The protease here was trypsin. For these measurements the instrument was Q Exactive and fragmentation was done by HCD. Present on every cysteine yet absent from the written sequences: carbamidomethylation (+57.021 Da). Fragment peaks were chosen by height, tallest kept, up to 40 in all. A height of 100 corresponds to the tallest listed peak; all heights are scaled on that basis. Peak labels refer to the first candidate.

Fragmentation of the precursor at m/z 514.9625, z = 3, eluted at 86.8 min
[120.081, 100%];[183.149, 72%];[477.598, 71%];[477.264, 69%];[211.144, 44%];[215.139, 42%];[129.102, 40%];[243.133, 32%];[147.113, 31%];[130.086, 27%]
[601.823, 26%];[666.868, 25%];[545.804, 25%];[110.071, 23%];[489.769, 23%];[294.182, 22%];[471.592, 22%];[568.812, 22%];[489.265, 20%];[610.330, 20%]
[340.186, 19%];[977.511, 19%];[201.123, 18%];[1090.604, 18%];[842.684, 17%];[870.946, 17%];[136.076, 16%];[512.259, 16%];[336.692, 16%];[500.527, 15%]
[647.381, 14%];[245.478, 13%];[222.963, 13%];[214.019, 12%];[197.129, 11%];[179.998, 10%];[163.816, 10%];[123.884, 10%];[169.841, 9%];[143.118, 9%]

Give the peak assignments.
147.113 (y1); 294.182 (y2); 336.692 (y5(2+)); 977.511 (y8); 489.265 (y8(2+)); 1090.604 (y9); 545.804 (y9(2+)); 610.330 (y10(2+)); 666.868 (y11(2+)); 477.264 (y12(3+)); 211.144 (b2); 568.812 (b10(2+)); 129.102 (y1-H2O); 130.086 (y1-NH3); 601.823 (y10-NH3(2+)); 183.149 (a2); 215.139 (int LE-CO); 243.133 (int LE); 340.186 (int PLE); 110.071 (imm. H); 120.081 (imm. F); 477.598 (y12(3+) M+1); 489.769 (y8(2+) M+1)

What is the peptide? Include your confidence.
LPLELGTFHQLFK
Confidence: 99%